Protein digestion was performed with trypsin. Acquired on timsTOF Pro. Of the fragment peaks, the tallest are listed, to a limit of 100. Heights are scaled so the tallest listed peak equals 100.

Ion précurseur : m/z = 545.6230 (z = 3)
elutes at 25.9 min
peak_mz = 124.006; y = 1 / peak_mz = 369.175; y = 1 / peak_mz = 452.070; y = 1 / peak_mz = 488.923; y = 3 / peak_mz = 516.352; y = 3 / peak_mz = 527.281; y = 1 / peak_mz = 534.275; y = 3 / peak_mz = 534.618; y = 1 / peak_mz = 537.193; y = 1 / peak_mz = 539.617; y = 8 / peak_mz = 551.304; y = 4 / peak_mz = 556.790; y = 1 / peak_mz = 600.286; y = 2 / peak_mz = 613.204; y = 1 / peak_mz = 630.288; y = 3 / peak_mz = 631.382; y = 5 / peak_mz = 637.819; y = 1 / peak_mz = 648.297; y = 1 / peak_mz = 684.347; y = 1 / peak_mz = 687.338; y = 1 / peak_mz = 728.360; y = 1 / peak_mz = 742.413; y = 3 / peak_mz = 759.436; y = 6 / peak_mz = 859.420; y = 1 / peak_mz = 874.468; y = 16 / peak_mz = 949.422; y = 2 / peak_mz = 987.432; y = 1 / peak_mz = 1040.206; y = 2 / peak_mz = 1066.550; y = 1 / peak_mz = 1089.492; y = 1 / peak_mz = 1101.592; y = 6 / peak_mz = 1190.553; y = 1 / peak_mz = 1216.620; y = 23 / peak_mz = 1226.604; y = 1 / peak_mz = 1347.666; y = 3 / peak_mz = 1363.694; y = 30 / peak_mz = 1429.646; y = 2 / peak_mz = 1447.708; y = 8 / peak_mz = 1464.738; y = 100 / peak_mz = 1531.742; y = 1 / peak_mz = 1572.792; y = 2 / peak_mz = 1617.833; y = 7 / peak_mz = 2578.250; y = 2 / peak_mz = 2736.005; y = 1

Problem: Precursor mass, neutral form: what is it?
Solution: The calculation (m/z − 1.00728) × 3 returns 1633.847 Da.

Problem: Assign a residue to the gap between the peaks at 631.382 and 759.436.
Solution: It works out to 128.054, which fits glutamine (Q) (residue mass 128.059).

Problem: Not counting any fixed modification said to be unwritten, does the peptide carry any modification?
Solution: The answer is no.

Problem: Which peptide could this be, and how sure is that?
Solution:
* GITFDNLDQDAGLKK: almost certain

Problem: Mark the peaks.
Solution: y5 516.352; parent-H2O+++ 539.617; y10++ 551.304; b6-H2O 630.288; y6 631.382; b6 648.297; y7-NH3 742.413; y7 759.436; y8 874.468; b9-NH3 987.432; y10 1101.592; b11 1190.553; y11 1216.620; y12 1363.694; y13-NH3 1447.708; y13 1464.738